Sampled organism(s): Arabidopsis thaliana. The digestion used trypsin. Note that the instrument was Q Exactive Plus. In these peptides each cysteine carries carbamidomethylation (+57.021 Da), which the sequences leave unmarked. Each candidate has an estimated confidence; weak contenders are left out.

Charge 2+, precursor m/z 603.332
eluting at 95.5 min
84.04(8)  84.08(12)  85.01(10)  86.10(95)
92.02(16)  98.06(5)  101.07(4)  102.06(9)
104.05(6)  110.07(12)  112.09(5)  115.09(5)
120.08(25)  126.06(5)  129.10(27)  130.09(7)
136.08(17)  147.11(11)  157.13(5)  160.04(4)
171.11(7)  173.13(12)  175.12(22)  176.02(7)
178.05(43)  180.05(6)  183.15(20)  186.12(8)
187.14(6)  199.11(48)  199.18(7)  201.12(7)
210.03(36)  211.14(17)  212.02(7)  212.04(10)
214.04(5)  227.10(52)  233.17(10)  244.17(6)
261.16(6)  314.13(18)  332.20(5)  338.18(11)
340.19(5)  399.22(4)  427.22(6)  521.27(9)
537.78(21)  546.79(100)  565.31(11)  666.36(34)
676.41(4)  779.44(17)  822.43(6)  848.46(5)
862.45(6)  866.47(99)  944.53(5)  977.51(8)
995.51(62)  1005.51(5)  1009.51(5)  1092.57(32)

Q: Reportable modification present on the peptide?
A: No, none to report.

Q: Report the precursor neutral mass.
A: 1204.649 Da, found by subtracting 1.00728 from the m/z and multiplying the difference by 2.

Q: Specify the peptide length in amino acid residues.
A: 10 amino acid residues.

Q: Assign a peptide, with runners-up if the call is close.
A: IPESLTNIYR (0.99)

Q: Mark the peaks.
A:
84.04 → Imm-E-H2O
86.10 → Imm-L/I
102.06 → Imm-E
112.09 → Imm-R-NH3
136.08 → Imm-Y
173.13 → internal SL-CO
175.12 → y1
183.15 → a2
199.11 → internal PE-CO
201.12 → internal SL
211.14 → b2
227.10 → internal PE
314.13 → internal PES
338.18 → y2
340.19 → b3
399.22 → a4
427.22 → b4
537.78 → y9-H2O 2+
546.79 → y9 2+
565.31 → y4
666.36 → y5
779.44 → y6
848.46 → y7-H2O
866.47 → y7
977.51 → y8-H2O
995.51 → y8
1092.57 → y9

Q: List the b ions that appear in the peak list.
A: b2, b3 and b4.

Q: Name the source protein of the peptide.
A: Leucine-rich repeat-containing N-terminal plant-type domain-containing protein (AN1_LOCUS13511, A0A654F948), residues 215 to 224 (shared; other genes: 2).

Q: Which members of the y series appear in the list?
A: y1, y2, y4, y5, y6, y7, y8 and y9.